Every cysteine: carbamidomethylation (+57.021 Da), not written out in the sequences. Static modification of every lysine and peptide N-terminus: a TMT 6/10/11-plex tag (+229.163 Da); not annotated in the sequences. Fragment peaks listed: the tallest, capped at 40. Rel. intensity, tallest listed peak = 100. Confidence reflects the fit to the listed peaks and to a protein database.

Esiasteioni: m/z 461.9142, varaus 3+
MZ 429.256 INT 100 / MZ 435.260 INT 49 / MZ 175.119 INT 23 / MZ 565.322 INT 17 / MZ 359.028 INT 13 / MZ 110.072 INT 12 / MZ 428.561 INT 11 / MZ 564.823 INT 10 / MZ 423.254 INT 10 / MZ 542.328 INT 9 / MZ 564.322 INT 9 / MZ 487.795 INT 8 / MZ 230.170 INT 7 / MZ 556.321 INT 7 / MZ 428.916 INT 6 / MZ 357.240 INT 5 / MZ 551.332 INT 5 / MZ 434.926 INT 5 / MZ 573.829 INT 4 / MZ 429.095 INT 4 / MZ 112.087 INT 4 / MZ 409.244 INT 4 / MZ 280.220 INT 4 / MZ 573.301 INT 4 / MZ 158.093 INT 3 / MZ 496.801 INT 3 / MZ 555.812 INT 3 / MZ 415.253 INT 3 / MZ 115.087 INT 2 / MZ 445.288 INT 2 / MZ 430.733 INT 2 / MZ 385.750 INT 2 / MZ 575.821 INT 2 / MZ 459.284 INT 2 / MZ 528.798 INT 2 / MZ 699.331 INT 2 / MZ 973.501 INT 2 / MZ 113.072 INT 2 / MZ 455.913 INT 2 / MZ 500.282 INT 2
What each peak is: 429.256 [p-H3PO4^3]; 175.119 [y1]; 110.072 [Imm-H]; 487.795 [b6-H3PO4^2]; 230.170 [intact tag]; 556.321 [b7-H3PO4^2]; 357.240 [b3-H3PO4^2]; 112.087 [Imm-R-NH3]; 158.093 [y1-NH3]; 385.750 [b4-H3PO4^2]; 459.284 [b5-H3PO4^2]; 699.331 [y7-H3PO4]; 455.913 [p-H2O^3]
Hits: {"KGS[Phospho]GFGHR": 0.99}
Modified residues: phosphorylation on S3
Chemical formula: C52[13C]8H97N16[15N]2O17P
Monoisotopic mass: 1382.7226 Da
Cleavages seen: 1 of 7
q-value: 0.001
Protein match: Gap junction beta-1 protein (Gjb1, P28230)
Taxon: Mus musculus
Measured neutral mass: 1382.721 Da

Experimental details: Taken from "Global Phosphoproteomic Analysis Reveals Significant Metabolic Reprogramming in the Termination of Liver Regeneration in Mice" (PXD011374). Source organism: Mus musculus. Conditions of this sample: material: liver; extract: phosphopeptides (IMAC enrichment). Cleaved with trypsin. Acquired on Q Exactive Plus with HCD.